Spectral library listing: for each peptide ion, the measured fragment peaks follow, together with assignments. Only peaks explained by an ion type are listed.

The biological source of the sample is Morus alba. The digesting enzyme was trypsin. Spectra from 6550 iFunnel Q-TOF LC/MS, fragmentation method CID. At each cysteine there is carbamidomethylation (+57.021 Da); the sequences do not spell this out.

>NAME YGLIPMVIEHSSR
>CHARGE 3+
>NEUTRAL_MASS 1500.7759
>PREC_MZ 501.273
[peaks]
70.065  20 [imm P]
72.078  11 [imm V]
86.094  51 [imm L/I]
136.074  56 [imm Y]
158.095  11 [y1-NH3]
221.089  15 [b2]
284.195  7 [int GLI]
328.165  11 [int PMV]
334.173  35 [b3]
349.186  6 [y3]
414.220  9 [y7^2]
419.266  13 [a4]
447.254  14 [b4]
486.239  16 [y4]
528.269  100 [y9^2]
584.808  17 [y10^2]
615.286  5 [y5]
641.358  17 [y11^2]
661.361  5 [y12-NH3^2]
669.875  7 [y12^2]
728.363  10 [y6]
827.433  7 [y7]
$$$$
Probability: 90%

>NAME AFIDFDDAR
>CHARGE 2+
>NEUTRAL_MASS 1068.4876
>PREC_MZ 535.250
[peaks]
86.096  62 [imm L/I]
120.079  38 [imm F]
191.116  100 [a2]
219.110  65 [b2]
246.155  8 [y2]
332.195  10 [b3]
417.192  9 [y7-H2O^2]
426.196  26 [y7^2]
447.227  7 [b4]
476.211  8 [y4]
623.283  28 [y5]
738.305  69 [y6]
851.392  62 [y7]
$$$$
Probability: 95%